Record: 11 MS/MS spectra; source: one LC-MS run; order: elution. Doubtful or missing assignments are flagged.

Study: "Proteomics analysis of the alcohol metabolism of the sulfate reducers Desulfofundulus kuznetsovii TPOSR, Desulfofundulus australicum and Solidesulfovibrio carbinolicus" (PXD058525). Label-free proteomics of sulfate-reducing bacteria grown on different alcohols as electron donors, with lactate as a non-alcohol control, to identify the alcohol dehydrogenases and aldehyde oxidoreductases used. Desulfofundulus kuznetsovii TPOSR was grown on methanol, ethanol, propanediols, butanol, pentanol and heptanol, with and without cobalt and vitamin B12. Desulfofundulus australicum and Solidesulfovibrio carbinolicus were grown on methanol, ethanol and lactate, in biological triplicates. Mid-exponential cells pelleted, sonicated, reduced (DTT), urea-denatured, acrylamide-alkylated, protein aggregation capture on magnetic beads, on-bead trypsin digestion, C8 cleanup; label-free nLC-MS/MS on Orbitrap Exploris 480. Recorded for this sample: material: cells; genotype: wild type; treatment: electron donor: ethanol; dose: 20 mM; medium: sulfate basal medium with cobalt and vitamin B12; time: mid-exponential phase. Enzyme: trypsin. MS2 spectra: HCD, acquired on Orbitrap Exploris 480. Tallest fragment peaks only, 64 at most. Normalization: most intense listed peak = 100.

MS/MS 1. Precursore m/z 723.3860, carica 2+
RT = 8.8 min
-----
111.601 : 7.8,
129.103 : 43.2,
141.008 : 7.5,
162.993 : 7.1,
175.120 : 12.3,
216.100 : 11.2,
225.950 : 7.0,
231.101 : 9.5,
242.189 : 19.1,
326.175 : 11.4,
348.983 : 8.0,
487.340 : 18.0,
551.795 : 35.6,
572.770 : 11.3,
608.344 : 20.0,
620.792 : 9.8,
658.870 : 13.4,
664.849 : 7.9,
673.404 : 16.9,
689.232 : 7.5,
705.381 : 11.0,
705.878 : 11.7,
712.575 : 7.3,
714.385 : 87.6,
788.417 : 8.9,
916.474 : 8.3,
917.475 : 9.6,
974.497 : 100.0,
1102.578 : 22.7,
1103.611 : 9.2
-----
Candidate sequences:
1) ETLKGEDADAIKR (confident)
Calculated monoisotopic mass: 1444.7522 Da
Peaks accounted for: 175.12: y1, 487.34: y4, 673.40: y6, 788.42: y7, 917.48: y8, 974.50: y9, 1102.58: y10, 551.80: y10++, 608.34: y11++, 658.87: y12++, 231.10: b2, 326.18: b3-H2O, 714.39: parent-H2O++, 242.19: internal LK

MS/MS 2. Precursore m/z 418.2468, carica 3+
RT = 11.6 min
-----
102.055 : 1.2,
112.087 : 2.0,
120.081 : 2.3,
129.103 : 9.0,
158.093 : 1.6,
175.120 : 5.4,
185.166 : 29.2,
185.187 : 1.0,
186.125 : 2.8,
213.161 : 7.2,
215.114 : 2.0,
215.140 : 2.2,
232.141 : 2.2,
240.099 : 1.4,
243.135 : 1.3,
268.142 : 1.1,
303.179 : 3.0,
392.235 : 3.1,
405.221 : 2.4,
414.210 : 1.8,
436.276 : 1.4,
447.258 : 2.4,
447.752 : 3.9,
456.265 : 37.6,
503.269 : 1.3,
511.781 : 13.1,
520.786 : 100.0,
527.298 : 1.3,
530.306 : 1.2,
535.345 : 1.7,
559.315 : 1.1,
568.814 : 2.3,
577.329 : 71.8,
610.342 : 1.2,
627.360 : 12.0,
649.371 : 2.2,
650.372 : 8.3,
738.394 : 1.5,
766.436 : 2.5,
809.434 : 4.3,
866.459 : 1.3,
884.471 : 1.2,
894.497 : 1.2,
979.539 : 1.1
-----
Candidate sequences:
1) VLEQRPNLAGR (confident)
Calculated monoisotopic mass: 1251.7048 Da
Peaks accounted for: 175.12: y1, 232.14: y2, 303.18: y3, 530.31: y5, 627.36: y6, 392.24: y7++, 456.27: y8++, 520.79: y9++, 577.33: y10++, 213.16: b2, 158.09: y1-NH3, 215.11: y2-NH3, 766.44: y7-NH3, 894.50: y8-NH3, 447.75: y8-NH3++, 511.78: y9-H2O++, 568.81: y10-NH3++, 185.17: a2, 215.14: internal LE-CO, 243.14: internal LE, 414.21: internal EQR, 527.30: internal LEQR, 102.06: immonium E, 112.09: immonium R-NH3

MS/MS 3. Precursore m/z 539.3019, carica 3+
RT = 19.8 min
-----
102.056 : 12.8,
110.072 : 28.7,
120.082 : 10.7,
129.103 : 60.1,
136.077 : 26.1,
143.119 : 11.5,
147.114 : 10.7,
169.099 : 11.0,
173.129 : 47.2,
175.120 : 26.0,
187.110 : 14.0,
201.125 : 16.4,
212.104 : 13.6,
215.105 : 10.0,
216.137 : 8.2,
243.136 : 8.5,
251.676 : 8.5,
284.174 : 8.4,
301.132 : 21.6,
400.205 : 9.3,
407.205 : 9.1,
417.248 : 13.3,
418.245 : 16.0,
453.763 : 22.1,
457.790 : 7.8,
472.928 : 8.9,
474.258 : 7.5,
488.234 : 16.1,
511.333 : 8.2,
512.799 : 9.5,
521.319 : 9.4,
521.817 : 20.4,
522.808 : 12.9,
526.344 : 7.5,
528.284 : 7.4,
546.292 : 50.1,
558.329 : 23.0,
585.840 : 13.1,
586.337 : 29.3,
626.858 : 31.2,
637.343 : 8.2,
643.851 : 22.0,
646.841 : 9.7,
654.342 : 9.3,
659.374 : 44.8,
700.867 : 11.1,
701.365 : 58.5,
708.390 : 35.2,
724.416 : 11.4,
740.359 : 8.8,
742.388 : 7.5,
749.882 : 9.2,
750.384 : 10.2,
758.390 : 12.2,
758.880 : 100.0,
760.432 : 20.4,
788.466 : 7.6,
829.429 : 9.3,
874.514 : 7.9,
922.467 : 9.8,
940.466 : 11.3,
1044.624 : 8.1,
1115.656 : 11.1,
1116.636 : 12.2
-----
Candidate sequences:
1) SLYHAGISKIEIER (confident)
Calculated monoisotopic mass: 1614.8730 Da
Peaks accounted for: 175.12: y1, 417.25: y3, 546.29: y4, 659.37: y5, 874.51: y7, 1044.62: y9, 522.81: y9++, 1115.66: y10, 558.33: y10++, 626.86: y11++, 418.25: y11+++, 708.39: y12++, 201.13: b2, 742.39: b7, 829.43: b8, 528.28: y4-H2O, 173.13: a2, 102.06: immonium E, 110.07: immonium H, 136.08: immonium Y

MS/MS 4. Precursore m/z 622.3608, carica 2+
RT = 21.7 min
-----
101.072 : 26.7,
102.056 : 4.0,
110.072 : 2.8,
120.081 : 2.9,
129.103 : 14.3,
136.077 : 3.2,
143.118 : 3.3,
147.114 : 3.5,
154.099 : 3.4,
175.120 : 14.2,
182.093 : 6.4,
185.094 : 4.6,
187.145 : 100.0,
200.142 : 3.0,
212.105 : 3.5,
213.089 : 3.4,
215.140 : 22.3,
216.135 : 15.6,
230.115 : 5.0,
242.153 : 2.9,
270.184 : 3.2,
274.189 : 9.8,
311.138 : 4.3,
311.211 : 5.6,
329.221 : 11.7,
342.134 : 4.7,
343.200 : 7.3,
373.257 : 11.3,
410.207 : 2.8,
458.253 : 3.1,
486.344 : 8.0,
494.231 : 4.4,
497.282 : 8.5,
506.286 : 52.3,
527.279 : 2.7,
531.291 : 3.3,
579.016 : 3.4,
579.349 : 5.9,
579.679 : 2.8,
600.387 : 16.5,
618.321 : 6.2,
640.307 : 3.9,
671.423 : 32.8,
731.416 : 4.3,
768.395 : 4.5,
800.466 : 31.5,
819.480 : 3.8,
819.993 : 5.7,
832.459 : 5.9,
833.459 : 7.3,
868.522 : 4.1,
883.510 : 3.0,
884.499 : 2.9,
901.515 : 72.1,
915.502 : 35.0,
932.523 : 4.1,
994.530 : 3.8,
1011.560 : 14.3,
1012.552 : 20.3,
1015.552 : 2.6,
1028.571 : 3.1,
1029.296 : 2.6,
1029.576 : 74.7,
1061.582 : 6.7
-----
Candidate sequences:
1) TIQTEANLVVR (confident)
Calculated monoisotopic mass: 1242.6932 Da
Peaks accounted for: 175.12: y1, 274.19: y2, 373.26: y3, 486.34: y4, 600.39: y5, 671.42: y6, 800.47: y7, 901.52: y8, 1029.58: y9, 215.14: b2, 343.20: b3, 883.51: y8-H2O, 1011.56: y9-H2O, 1012.55: y9-NH3, 506.29: y9-H2O++, 187.15: a2, 212.11: internal QT-H2O, 230.12: internal QT, 242.15: internal IQ, 101.07: immonium Q, 102.06: immonium E

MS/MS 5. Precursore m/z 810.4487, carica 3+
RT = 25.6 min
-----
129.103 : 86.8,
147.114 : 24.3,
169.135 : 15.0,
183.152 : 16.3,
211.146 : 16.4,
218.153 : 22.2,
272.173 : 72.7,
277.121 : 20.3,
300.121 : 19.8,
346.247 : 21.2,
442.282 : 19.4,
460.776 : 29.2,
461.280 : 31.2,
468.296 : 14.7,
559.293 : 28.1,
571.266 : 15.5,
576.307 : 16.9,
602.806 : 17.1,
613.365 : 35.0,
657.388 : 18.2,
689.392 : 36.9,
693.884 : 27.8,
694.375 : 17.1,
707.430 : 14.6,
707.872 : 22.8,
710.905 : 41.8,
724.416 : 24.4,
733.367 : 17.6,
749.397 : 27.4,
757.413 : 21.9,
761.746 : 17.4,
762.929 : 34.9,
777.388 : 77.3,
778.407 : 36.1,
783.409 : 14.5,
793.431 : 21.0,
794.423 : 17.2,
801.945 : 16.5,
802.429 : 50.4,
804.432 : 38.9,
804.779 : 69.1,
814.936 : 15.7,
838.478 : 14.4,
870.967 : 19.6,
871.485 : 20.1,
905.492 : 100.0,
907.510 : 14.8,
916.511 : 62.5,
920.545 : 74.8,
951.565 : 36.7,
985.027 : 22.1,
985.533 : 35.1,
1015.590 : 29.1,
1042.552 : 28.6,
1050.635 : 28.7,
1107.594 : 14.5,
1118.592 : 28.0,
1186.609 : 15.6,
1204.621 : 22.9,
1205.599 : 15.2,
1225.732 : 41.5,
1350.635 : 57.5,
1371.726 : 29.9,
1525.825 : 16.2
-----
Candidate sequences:
1) NYRETIKPDSPLVNLIDDKAK (confident)
Calculated monoisotopic mass: 2428.2962 Da
Peaks accounted for: 147.11: y1, 218.15: y2, 346.25: y3, 461.28: y4, 576.31: y5, 689.39: y6, 916.51: y8, 1015.59: y9, 1225.73: y11, 613.37: y11++, 762.93: y14++, 777.39: b6, 905.49: b7, 559.29: b9++, 1204.62: b10, 602.81: b10++, 707.87: b12++, 757.41: b13++, 870.97: b15++, 985.03: b17++, 1042.55: b18++, 129.10: y1-H2O, 985.53: b8-NH3, 1186.61: b10-H2O, 749.40: a6, 804.43: parent-H2O+++, 804.78: parent-NH3+++, 183.15: internal PL-CO, 211.15: internal PL, 300.12: internal PDS

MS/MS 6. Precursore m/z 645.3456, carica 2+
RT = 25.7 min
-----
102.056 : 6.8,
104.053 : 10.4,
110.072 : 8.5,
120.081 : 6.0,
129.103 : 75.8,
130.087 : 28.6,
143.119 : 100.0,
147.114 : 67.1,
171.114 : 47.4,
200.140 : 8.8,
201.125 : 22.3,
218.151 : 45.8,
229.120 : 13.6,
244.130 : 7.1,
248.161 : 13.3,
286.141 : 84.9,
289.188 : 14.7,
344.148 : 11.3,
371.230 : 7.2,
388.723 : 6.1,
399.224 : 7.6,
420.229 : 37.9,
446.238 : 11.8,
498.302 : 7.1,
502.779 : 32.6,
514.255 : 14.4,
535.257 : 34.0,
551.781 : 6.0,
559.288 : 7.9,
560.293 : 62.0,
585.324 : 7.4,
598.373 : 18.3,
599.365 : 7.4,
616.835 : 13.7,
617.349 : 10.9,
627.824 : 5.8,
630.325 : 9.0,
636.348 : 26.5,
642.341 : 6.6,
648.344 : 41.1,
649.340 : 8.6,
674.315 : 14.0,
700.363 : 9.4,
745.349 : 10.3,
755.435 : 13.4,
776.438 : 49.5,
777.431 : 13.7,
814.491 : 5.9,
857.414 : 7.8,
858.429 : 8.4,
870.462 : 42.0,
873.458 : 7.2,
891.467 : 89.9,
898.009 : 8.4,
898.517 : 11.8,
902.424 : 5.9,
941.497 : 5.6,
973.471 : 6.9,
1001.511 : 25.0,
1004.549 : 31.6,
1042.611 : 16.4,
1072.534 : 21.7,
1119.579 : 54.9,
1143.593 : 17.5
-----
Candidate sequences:
1) GLDLDKLDMAAK (confident)
Calculated monoisotopic mass: 1288.6697 Da
Peaks accounted for: 147.11: y1, 218.15: y2, 289.19: y3, 420.23: y4, 535.26: y5, 648.34: y6, 776.44: y7, 388.72: y7++, 891.47: y8, 446.24: y8++, 1004.55: y9, 502.78: y9++, 1119.58: y10, 560.29: y10++, 616.84: y11++, 171.11: b2, 286.14: b3, 399.22: b4, 514.26: b5, 755.44: b7, 870.46: b8, 1001.51: b9, 1072.53: b10, 129.10: y1-H2O, 130.09: y1-NH3, 200.14: y2-H2O, 201.13: y2-NH3, 873.46: y8-H2O, 551.78: y10-NH3++, 143.12: a2, 371.23: a4, 229.12: internal LD, 244.13: internal DK, 344.15: internal DLD, 104.05: immonium M

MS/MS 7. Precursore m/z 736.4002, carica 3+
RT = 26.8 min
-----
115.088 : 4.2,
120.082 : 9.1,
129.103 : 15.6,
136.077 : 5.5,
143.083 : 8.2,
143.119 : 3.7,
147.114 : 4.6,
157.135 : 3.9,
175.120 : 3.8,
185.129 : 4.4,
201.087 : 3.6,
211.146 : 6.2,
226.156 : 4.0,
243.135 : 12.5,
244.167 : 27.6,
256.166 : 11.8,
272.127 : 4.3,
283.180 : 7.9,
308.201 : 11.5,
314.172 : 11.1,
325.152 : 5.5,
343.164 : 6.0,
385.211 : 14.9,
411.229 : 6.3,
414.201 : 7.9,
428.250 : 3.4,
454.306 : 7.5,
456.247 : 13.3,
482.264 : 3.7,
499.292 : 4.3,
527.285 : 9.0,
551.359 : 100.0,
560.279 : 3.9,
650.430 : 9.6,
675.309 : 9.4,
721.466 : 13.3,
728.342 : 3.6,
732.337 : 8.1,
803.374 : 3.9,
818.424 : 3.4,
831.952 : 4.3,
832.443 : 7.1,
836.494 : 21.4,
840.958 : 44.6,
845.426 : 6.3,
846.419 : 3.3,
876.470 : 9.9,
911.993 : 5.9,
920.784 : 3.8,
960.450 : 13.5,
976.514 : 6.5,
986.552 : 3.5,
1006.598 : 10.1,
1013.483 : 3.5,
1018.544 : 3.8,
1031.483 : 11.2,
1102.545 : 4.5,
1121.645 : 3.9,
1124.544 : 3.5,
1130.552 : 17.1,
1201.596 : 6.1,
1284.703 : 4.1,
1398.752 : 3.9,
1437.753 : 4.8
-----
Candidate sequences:
1) AALEAAPGKNYDGLDAVPPLPK (confident)
Calculated monoisotopic mass: 2206.1634 Da
Peaks accounted for: 147.11: y1, 244.17: y2, 454.31: y4, 551.36: y5, 650.43: y6, 721.47: y7, 836.49: y8, 1006.60: y10, 1284.70: y12, 1398.75: y13, 840.96: y16++, 876.47: y17++, 911.99: y18++, 976.51: y19++, 143.08: b2, 256.17: b3, 385.21: b4, 456.25: b5, 527.29: b6, 1201.60: b12, 129.10: y1-H2O, 226.16: y2-H2O, 831.95: y16-H2O++, 832.44: y16-NH3++, 115.09: a2, 428.25: a5, 499.29: a6, 157.14: internal AL-CO, 185.13: internal AL, 201.09: internal EA, 211.15: internal PL, 243.14: internal LE, 272.13: internal EAA, 283.18: internal PGK, 308.20: internal PPL, 314.17: internal ALE, 136.08: immonium Y

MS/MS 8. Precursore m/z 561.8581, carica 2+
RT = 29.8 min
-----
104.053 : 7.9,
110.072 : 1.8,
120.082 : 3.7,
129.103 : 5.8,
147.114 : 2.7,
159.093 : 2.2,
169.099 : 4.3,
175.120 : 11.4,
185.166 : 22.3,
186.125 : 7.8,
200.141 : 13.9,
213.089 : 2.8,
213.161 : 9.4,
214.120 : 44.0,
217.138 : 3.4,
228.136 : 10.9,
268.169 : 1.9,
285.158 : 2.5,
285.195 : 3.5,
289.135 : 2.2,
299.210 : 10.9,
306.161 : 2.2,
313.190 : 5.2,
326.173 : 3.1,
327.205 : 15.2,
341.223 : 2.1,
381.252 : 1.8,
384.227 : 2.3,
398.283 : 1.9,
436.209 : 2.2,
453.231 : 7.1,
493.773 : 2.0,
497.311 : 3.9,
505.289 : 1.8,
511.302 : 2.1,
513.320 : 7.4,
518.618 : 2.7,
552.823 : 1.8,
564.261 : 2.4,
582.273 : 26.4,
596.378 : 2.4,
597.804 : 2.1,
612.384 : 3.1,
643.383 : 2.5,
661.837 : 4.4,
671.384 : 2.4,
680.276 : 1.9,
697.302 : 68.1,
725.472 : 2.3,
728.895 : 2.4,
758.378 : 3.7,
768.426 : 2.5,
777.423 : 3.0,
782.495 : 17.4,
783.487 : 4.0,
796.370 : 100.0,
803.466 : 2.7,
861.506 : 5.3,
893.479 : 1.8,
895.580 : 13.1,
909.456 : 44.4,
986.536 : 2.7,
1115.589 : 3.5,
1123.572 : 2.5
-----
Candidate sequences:
1) NIIGLVPIQR (probable)
Calculated monoisotopic mass: 1121.6921 Da
Peaks accounted for: 175.12: y1, 513.32: y4, 612.38: y5, 725.47: y6, 782.50: y7, 895.58: y8, 228.14: b2, 341.22: b3, 200.14: a2
Probably mixed in: GGVIVDEFMR, charge 2, m/z 561.79; its peaks: 214.12: b3, 306.16: y2, 327.21: b4, 453.23: y3, 582.27: y4, 697.30: y5, 796.37: y6, 909.46: y7

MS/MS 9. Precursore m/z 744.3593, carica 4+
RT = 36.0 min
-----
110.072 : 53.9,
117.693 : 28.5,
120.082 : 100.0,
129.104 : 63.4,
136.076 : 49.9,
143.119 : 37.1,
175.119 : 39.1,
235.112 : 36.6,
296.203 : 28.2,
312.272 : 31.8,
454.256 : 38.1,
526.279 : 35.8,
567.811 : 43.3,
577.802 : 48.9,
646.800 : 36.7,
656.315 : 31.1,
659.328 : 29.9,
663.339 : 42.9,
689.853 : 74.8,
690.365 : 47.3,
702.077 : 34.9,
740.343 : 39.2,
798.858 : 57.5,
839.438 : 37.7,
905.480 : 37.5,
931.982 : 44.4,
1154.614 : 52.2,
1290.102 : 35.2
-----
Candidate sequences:
1) GLAVHEAAFADHDFDPAFGTLEHGFFR (possible)
Peaks accounted for: 175.12: y1, 526.28: y4, 663.34: y5, 689.85: y12++, 798.86: b15++, 143.12: a2, 110.07: immonium H, 120.08: immonium F

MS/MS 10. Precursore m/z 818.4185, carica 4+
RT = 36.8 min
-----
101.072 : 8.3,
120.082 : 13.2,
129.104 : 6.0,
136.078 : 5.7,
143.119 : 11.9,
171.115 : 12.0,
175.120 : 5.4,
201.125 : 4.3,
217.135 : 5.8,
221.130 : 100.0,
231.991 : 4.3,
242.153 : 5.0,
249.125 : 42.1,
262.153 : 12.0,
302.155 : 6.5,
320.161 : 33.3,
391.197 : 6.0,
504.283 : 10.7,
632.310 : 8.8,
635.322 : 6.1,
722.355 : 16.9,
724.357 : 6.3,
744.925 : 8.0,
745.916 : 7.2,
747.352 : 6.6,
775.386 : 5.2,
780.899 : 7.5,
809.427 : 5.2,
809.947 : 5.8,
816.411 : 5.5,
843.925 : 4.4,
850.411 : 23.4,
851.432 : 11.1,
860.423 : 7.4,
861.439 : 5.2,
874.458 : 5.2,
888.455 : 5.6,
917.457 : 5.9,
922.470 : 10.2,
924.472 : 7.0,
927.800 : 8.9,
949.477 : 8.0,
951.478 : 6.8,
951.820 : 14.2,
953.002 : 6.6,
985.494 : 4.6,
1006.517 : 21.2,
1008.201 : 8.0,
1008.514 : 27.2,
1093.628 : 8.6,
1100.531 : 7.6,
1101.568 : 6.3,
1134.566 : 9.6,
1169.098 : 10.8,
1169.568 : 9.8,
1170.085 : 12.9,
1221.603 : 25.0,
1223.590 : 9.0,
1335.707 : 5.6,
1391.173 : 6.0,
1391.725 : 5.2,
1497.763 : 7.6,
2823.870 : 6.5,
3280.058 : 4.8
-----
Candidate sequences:
1) TFAVAPFTVHGPEKYQYLSQGVQSMLESR (confident)
Calculated monoisotopic mass: 3269.6179 Da
Peaks accounted for: 175.12: y1, 262.15: y2, 391.20: y3, 504.28: y4, 635.32: y5, 722.36: y6, 850.41: y7, 949.48: y8, 1006.52: y9, 1134.57: y10, 1221.60: y11, 1497.76: y13, 1100.53: y19++, 1391.17: y24++, 927.80: y24+++, 951.48: y25+++, 249.13: b2, 320.16: b3, 302.16: b3-H2O, 221.13: a2, 143.12: internal AV-CO, 171.12: internal AV, 201.13: internal TV, 242.15: internal AVA, 101.07: immonium Q, 120.08: immonium F, 136.08: immonium Y, 951.82: y25+++ isotope

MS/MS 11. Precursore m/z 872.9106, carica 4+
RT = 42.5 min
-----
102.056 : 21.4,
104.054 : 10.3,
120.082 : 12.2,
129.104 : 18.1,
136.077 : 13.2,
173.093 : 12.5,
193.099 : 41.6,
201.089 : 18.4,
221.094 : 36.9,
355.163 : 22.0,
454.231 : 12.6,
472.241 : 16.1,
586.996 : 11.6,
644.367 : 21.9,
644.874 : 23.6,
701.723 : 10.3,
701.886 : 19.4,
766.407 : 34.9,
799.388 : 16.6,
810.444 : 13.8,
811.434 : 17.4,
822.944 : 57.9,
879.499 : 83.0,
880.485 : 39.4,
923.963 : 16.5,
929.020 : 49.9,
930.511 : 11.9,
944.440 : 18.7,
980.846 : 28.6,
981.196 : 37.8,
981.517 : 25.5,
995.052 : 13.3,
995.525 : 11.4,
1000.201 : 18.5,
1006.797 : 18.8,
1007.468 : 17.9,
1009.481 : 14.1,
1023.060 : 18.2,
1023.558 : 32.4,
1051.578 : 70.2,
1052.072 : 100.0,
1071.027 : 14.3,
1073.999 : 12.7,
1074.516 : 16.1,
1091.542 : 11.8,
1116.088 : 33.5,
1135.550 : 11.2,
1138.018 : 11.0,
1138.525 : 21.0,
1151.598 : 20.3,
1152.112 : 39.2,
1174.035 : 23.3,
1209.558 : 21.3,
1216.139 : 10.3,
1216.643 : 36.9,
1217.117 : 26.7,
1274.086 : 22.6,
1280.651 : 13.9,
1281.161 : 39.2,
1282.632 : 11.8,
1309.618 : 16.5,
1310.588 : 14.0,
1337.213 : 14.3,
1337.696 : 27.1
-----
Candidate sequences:
1) EATAVAESLAEAAEQMSAQIGHSTEGMEEQRAR (possible)
Peaks accounted for: 1009.48: y18++, 1138.02: y20++, 201.09: b2, 472.24: b5, 355.16: b4-H2O, 454.23: b5-H2O, 102.06: a1, 173.09: a2, 104.05: immonium M, 1138.53: y20++ isotope